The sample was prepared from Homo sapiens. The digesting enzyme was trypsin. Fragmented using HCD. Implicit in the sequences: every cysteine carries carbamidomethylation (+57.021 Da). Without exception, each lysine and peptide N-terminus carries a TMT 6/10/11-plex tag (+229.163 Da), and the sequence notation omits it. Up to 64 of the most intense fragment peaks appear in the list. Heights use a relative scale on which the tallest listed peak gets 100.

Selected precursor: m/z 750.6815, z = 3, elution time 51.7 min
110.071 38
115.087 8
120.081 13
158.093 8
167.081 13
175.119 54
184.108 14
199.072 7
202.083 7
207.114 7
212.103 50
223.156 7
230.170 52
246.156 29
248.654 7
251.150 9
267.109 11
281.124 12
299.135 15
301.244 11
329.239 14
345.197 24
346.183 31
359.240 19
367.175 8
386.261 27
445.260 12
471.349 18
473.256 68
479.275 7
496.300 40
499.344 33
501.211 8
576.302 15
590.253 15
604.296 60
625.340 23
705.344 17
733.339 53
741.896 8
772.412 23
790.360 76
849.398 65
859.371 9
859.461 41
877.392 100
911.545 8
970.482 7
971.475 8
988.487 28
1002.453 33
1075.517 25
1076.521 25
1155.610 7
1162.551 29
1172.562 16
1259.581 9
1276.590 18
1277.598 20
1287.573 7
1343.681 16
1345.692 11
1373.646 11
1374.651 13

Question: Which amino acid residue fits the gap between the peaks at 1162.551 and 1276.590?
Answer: The residue matching the gap of 114.039 is asparagine (N), residue mass 114.043.

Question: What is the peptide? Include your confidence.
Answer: DQMEGSPNSSESFEHIAR (confidence 99%)

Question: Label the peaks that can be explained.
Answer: 175.119 (y1) | 246.156 (y2) | 359.240 (y3) | 496.300 (y4) | 248.654 (y4 2+) | 625.340 (y5) | 772.412 (y6) | 988.487 (y8) | 1075.517 (y9) | 1162.551 (y10) | 1276.590 (y11) | 1373.646 (y12) | 345.197 (b1) | 473.256 (b2) | 604.296 (b3) | 733.339 (b4) | 790.360 (b5) | 877.392 (b6) | 158.093 (y1-NH3) | 479.275 (y4-NH3) | 970.482 (y8-H2O) | 445.260 (a2) | 576.302 (a3) | 705.344 (a4) | 849.398 (a6) | 184.108 (internal-PN-CO) | 202.083 (internal-NS) | 212.103 (internal-PN) | 223.156 (internal-HI-CO) | 251.150 (internal-HI) | 267.109 (internal-EH) | 281.124 (internal-SPN-H2O) | 299.135 (internal-SPN) | 501.211 (internal-SFEH) | 110.071 (imm. H) | 120.081 (imm. F) | 230.170 (tag ion) | 1076.521 (y9 M+1) | 1277.598 (y11 M+1) | 1374.651 (y12 M+1)

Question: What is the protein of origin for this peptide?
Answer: Protein PRRC2C (PRRC2C, Q9Y520), residues 774 to 791.